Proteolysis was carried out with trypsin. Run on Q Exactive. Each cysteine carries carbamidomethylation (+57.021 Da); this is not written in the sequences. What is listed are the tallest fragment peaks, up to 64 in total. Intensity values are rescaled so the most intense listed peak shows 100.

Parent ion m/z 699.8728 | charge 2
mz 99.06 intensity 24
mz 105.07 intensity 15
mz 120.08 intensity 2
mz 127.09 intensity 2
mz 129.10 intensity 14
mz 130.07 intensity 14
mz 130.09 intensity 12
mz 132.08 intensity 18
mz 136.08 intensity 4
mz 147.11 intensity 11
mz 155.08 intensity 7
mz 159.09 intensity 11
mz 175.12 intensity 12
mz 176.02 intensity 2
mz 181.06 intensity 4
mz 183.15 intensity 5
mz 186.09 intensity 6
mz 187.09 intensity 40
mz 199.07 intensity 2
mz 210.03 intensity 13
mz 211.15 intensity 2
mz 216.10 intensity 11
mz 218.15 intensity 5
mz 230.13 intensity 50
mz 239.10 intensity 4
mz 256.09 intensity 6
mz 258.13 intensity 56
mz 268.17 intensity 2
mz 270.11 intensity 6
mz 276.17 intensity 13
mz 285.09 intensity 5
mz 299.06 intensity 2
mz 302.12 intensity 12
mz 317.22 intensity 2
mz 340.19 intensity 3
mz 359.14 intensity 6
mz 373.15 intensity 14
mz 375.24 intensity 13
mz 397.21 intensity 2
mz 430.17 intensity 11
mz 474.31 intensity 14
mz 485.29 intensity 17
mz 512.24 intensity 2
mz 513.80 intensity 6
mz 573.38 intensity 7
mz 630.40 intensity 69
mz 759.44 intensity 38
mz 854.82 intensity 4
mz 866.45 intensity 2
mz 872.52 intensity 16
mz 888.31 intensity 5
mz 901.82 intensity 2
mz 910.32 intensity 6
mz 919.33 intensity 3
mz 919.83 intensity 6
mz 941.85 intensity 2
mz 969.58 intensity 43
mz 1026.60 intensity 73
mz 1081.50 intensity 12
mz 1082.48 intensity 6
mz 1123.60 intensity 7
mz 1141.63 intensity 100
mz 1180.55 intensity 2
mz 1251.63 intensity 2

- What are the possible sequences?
  AWDGPLEGVVVTR [0.99]

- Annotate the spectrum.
  * 175.12 = y1
* 276.17 = y2
* 375.24 = y3
* 474.31 = y4
* 573.38 = y5
* 630.40 = y6
* 759.44 = y7
* 872.52 = y8
* 969.58 = y9
* 485.29 = y9^2
* 1026.60 = y10
* 513.80 = y10^2
* 1141.63 = y11
* 258.13 = b2
* 373.15 = b3
* 430.17 = b4
* 230.13 = a2
* 127.09 = int GP-CO
* 155.08 = int GP
* 183.15 = int PL-CO
* 211.15 = int PL
* 268.17 = int GPL
* 270.11 = int DGP
* 302.12 = int WD
* 340.19 = int PLE
* 359.14 = int WDG
* 397.21 = int GPLE
* 159.09 = immonium W

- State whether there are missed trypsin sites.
  No missed sites.

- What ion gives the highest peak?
  Identity of m/z 1141.63: y11 - the last 11 residues (DGPLEGVVVTR), charge 1+.

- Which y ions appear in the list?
  y1, y2, y3, y4, y5, y6, y7, y8, y9, y10 and y11.